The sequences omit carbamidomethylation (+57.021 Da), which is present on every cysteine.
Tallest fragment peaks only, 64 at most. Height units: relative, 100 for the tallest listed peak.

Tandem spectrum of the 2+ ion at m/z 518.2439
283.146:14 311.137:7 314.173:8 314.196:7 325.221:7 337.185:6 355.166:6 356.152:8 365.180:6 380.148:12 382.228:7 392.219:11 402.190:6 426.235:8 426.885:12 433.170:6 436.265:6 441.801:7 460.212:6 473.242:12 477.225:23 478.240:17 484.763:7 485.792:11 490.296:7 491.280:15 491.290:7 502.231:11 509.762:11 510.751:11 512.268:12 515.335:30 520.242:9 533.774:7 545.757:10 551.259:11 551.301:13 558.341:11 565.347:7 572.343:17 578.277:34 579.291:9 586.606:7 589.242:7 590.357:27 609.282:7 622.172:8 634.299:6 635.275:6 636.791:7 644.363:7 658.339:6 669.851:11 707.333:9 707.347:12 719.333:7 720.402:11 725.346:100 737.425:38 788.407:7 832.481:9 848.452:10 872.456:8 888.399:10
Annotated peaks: 283.15: a2, 311.14: b2, 460.21: y4-NH3, 477.23: y4, 578.28: y5, 707.33: y6-H2O, 725.35: y6, 888.40: y7
Peptide call: FYFTSENK
Estimated confidence: 0.98
Calculated monoisotopic mass: 1034.4709 Da
Intensity explained: 26%
Backbone bonds with an ion: 4 of 7
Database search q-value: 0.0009
Stretches of unproven order: S5-K8

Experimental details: Organism(s): Chryseobacterium nematophagum. Proteins were digested with trypsin. Spectrometer: timsTOF HT.